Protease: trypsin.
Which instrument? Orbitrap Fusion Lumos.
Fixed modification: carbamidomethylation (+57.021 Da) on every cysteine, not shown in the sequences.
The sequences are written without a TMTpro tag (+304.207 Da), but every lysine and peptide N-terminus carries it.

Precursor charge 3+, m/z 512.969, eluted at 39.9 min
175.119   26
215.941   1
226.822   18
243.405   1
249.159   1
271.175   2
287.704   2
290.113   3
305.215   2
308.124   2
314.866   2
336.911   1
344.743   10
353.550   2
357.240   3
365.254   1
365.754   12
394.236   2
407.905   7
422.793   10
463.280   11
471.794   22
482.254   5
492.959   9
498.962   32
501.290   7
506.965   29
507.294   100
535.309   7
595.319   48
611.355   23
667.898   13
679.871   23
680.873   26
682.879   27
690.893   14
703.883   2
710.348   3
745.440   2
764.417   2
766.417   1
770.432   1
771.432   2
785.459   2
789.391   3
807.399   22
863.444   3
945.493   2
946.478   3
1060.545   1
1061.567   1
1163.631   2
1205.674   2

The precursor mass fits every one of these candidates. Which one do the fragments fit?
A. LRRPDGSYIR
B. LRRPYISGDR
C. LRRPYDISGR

A = LRRPDGSYIR.

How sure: 0.99
Assignments: 175.12 [y1], 595.32 [y5], 710.35 [y6], 807.40 [y7], 482.25 [y8^2+], 287.70 [b2^2+], 365.75 [b3^2+], 471.79 [b5^2+], 271.18 [y2-NH3], 789.39 [y7-H2O], 945.49 [y8-H2O], 946.48 [y8-NH3], 357.24 [b3-NH3^2+], 463.28 [b5-NH3^2+], 535.31 [b7-NH3^2+], 506.97 [prec-H2O^3+], 507.29 [prec-NH3^3+], 290.11 [internal-GSY-H2O], 308.12 [internal-GSY], 305.22 [tag ion]